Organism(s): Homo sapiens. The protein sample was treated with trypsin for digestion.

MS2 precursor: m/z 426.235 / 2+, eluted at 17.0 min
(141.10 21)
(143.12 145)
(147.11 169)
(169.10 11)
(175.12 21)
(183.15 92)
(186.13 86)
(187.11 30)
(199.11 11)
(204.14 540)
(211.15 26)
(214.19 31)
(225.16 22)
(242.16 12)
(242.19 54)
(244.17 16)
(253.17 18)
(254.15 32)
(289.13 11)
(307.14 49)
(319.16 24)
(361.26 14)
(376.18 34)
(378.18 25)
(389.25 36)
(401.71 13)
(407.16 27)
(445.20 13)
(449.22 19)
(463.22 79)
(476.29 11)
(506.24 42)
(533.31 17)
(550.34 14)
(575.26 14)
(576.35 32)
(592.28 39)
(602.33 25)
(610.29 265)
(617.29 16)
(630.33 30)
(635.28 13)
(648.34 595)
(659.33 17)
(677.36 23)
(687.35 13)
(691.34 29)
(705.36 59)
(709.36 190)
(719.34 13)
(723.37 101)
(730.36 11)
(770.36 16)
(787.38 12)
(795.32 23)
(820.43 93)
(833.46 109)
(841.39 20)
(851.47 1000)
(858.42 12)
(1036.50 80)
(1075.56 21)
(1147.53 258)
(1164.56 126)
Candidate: K[Methyl]VFSGDGK
Probability: 90%
Modified residues: methylation on K1; Theoretical neutral mass: 850.4549 Da; Intensity explained: 68%; Backbone bonds with an ion: 7 of 7; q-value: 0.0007; Protein: Complement component C7 (C7, P10643); Residues: 167-174; Measured neutral mass: 850.455 Da
Assignments:
(141.10 21) <?>
(143.12 145) <?>
(147.11 169) <y(1)>
(169.10 11) <?>
(175.12 21) <?>
(183.15 92) <?>
(186.13 86) <y(2)-H2O>
(187.11 30) <y(2)-NH3>
(199.11 11) <?>
(204.14 540) <y(2)>
(211.15 26) <?>
(214.19 31) <a(2)>
(225.16 22) <b(2)-NH3>
(242.16 12) <?>
(242.19 54) <b(2)>
(244.17 16) <?>
(253.17 18) <?>
(254.15 32) <?>
(289.13 11) <?>
(307.14 49) <?>
(319.16 24) <y(3)>
(361.26 14) <a(3)>
(376.18 34) <y(4)>
(378.18 25) <?>
(389.25 36) <b(3)>
(401.71 13) <?>
(407.16 27) <internal FSGD>
(445.20 13) <y(5)-H2O>
(449.22 19) <?>
(463.22 79) <y(5)>
(476.29 11) <b(4)>
(506.24 42) <?>
(533.31 17) <b(5)>
(550.34 14) <?>
(575.26 14) <?>
(576.35 32) <?>
(592.28 39) <y(6)-H2O>
(602.33 25) <?>
(610.29 265) <y(6)>
(617.29 16) <?>
(630.33 30) <b(6)-H2O>
(635.28 13) <?>
(648.34 595) <b(6)>
(659.33 17) <?>
(677.36 23) <a(7)>
(687.35 13) <b(7)-H2O>
(691.34 29) <y(7)-H2O>
(705.36 59) <b(7)>
(709.36 190) <y(7)>
(719.34 13) <?>
(723.37 101) <?>
(730.36 11) <?>
(770.36 16) <?>
(787.38 12) <?>
(795.32 23) <?>
(820.43 93) <?>
(833.46 109) <?>
(841.39 20) <?>
(851.47 1000) <prec>
(858.42 12) <?>
(1036.50 80) <?>
(1075.56 21) <?>
(1147.53 258) <?>
(1164.56 126) <?>